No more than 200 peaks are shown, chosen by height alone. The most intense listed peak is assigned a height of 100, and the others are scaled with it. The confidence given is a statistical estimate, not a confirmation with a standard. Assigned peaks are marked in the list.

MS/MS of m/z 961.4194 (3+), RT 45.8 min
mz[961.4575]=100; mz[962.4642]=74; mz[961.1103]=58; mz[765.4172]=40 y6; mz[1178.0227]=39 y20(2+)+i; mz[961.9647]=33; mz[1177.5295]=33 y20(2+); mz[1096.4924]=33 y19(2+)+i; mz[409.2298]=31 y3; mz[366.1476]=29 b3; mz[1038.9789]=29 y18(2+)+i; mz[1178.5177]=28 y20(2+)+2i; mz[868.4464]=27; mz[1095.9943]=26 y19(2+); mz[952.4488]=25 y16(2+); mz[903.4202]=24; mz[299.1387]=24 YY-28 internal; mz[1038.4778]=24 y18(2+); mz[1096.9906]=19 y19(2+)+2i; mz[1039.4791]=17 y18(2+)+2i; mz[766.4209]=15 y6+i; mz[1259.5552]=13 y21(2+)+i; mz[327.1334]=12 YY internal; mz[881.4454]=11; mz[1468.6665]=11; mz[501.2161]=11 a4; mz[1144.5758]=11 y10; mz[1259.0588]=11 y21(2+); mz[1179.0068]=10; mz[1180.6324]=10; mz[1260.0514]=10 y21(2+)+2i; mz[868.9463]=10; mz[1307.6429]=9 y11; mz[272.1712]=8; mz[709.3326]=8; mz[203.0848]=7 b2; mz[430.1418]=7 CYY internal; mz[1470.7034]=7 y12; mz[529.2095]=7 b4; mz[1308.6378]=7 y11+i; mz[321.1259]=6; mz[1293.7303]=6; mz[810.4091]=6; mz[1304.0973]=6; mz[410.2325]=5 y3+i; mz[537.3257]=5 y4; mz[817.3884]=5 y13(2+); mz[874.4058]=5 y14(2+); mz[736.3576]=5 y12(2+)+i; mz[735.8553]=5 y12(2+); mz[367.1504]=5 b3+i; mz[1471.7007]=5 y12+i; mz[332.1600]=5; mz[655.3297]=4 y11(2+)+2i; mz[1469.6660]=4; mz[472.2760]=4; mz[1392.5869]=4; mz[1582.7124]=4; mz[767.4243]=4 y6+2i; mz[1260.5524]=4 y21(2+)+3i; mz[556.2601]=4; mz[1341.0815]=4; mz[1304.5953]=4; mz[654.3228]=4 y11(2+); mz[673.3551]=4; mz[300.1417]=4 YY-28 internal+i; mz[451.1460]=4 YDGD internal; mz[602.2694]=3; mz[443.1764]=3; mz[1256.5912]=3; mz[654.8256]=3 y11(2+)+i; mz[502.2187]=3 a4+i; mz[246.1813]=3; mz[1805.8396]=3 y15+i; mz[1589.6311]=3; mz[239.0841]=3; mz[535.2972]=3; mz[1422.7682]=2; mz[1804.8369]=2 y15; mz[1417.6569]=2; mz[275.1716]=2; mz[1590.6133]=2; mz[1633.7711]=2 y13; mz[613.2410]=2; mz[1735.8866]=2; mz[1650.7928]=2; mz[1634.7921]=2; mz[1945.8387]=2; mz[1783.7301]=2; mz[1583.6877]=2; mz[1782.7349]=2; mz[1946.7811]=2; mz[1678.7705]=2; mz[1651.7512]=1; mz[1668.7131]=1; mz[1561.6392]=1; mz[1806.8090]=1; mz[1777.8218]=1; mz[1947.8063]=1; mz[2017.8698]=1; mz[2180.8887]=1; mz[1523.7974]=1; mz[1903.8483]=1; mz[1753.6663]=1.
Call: VCYYYDGDVGNYYYGQGHPMKPHR
ID confidence: firm, 99%
Runners-up: none in contention
Precursor error: -0.5 ppm; Bonds covered: 15 of 23; Protein match: Histone deacetylase 1 (Hdac1, O09106); Position in protein: 11-34; Taxon: Mus musculus; Order taken from the database: V1-C2, G7-D8, G15-H18, P19-M20, P22-R24

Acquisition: The biological material was derived from Mus musculus. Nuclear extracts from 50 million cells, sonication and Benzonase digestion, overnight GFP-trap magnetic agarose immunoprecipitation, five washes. Conditions of this sample: material: nuclear extract; extract: GFP-trap immunoprecipitate. Cleaved with trypsin. The peptide ions were fragmented by HCD; the mass spectrometer was Q Exactive HF-X.